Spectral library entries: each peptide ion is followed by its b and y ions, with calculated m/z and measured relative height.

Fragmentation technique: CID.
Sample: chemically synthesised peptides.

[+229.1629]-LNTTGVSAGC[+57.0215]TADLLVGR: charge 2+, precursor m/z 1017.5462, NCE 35
331.2088 <4> = y3
343.2543 <10> = b1
444.2929 <5> = y4
457.2972 <17> = b2
531.2740 <2> = y10++
557.3770 <100> = y5
558.3448 <35> = b3
659.3926 <19> = b4
672.4039 <10> = y6
688.3536 <2> = y14++
716.4140 <35> = b5
743.4410 <7> = y7
789.4012 <1> = y16++
815.4824 <56> = b6
844.4887 <11> = y8
846.4227 <3> = y17++
902.5145 <27> = b7
973.5516 <30> = b8
1004.5193 <3> = y9
1030.5730 <10> = b9
1061.5408 <24> = y10
1132.5779 <23> = y11
1190.6036 <10> = b10
1219.6100 <63> = y12
1291.6514 <5> = b11
1318.6783 <11> = y13
1362.6885 <6> = b12
1375.6998 <31> = y14
1476.7476 <23> = y15
1477.7155 <83> = b13
1577.7952 <13> = y16
1590.7994 <6> = b14
1691.8381 <22> = y17
1703.8835 <7> = b15
1802.9520 <7> = b16
1859.9734 <7> = b17

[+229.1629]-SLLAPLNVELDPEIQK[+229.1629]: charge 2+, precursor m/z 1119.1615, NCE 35
317.2022 <1> = b1
376.2757 <8> = y1
430.2863 <9> = b2
504.3343 <7> = y2
543.3704 <27> = b3
614.4075 <31> = b4
617.4184 <12> = y3
711.4603 <1> = b5
812.4614 <1> = y12++
824.5443 <7> = b6
843.5137 <100> = y5
847.9799 <2> = y13++
938.5872 <8> = b7
958.5406 <8> = y6
961.0640 <5> = y15++
1037.6556 <15> = b8
1071.6248 <13> = y7
1166.6982 <8> = b9
1200.6674 <12> = y8
1279.7823 <8> = b10
1299.7357 <7> = y9
1394.8092 <61> = b11
1413.7787 <7> = y10
1620.9047 <2> = b13
1623.9155 <30> = y12
1694.9526 <7> = y13
1733.9886 <2> = b14
1808.0366 <2> = y14
1862.0472 <2> = b15

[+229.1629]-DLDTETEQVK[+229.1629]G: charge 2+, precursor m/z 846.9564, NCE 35
345.1971 <20> = b1
433.2972 <22> = y2
458.2812 <12> = b2
510.2822 <2> = y7++
532.3656 <8> = y3
560.8060 <4> = y8++
573.3082 <62> = b3
618.3195 <4> = y9++
660.4242 <16> = y4
674.3558 <16> = b4
789.4668 <16> = y5
803.3984 <70> = b5
809.4404 <100> = b10++
890.5145 <24> = y6
904.4461 <6> = b6
1019.5571 <8> = y7
1033.4886 <10> = b7
1120.6047 <54> = y8
1161.5472 <14> = b8
1235.6317 <16> = y9
1260.6157 <16> = b9
1348.7157 <12> = y10

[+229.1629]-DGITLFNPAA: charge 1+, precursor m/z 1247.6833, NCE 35
402.2186 <2> = b2
515.3027 <8> = b3
616.3503 <12> = b4
729.4344 <23> = b5
876.5028 <40> = b6
903.4935 <2> = y9
990.5458 <100> = b7
1087.5985 <8> = b8
1158.6356 <18> = b9

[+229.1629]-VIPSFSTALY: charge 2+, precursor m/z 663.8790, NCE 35
295.1652 <45> = y2
442.3227 <36> = b2
626.4075 <9> = b4
773.4759 <9> = b5
885.4352 <18> = y8
961.5556 <9> = b7
1032.5928 <100> = b8

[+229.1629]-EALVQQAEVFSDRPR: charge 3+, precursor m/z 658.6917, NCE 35
214.6400 <84> = y3++
272.1717 <28> = y2
315.6695 <3> = y5++
359.2128 <14> = b1
389.2037 <13> = y6++
428.2728 <31> = y3
430.2499 <19> = b2
438.7379 <66> = y7++
503.2592 <7> = y8++
538.7778 <12> = y9++
543.2997 <89> = y4
602.8071 <4> = y10++
630.3318 <15> = y5
642.4024 <100> = b4
666.8364 <2> = y11++
770.4610 <53> = b5
772.9126 <11> = y13++
777.4002 <25> = y6
808.4312 <38> = y14++
851.9517 <71> = b13++
876.4686 <16> = y7
898.5195 <19> = b6
900.4781 <25> = b14++
969.5566 <12> = b7
1005.5112 <8> = y8
1076.5483 <5> = y9
1098.5992 <30> = b8
1197.6677 <10> = b9
1204.6069 <2> = y10
1344.7361 <5> = b10
1431.7339 <1> = y12
1546.7950 <63> = b12

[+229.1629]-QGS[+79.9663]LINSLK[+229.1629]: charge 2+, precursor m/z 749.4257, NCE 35
345.7210 <2> = y4++
358.2288 <19> = b1
376.2757 <53> = y1
402.2631 <1> = y5++
415.2502 <17> = b2
458.8051 <2> = y6++
489.3598 <21> = y2
542.3043 <1> = y7++
576.3918 <32> = y3
582.2486 <2> = b3
690.4348 <91> = y4
695.3327 <5> = b4
803.5188 <30> = y5
808.4167 <40> = b5
916.6029 <100> = y6
922.4597 <21> = b6
1009.4917 <3> = b7
1083.6012 <9> = y7
1122.5758 <3> = b8
1140.6227 <13> = y8